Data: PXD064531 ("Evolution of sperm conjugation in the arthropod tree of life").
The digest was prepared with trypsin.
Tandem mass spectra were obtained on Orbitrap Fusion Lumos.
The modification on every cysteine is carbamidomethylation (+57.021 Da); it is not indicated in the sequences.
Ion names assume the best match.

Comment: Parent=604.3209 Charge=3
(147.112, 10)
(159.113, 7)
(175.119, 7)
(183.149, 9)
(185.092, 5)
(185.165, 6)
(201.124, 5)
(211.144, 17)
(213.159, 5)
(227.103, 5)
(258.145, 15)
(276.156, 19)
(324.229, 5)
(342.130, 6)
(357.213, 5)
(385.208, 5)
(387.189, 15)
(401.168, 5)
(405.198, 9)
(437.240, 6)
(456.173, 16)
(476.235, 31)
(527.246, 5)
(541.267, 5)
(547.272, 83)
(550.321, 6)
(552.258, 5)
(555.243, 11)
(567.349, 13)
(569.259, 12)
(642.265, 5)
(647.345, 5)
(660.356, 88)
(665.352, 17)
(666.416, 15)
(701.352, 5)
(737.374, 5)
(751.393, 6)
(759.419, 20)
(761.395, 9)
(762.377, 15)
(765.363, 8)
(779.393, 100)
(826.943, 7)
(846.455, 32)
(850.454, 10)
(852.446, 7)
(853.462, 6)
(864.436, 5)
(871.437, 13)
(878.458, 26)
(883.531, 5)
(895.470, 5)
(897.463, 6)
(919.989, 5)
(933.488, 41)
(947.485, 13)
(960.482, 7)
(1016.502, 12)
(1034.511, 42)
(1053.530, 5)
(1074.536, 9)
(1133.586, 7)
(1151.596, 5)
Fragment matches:
y1 147.11
a2 183.15
int(VI-CO) 185.17
b2 211.14
int(VI) 213.16
int(PE) 227.10
y2-H2O 258.15
y2 276.16
b3 324.23
int(PED) 342.13
int(IAAE) 385.21
y3-H2O 387.19
int(AAEE) 401.17
y3 405.20
int(PLPE) 437.24
int(PEDN) 456.17
y4 476.24
y5 547.27
b5 550.32
int(PEDNV) 555.24
b6-H2O 647.35
y6 660.36
b6 665.35
a7 751.39
y7 759.42
b7 779.39
y8 846.46
b8 878.46
y9 933.49
b9-H2O 947.49
b10-H2O 1034.51
b11-H2O 1133.59
b11 1151.60
Proposed peptide: IPLPEDNVSSVIAAEEK - 98%
Modified residues: none | Chemical formula: C79H131N19O29 | Bond coverage: 14 of 16 | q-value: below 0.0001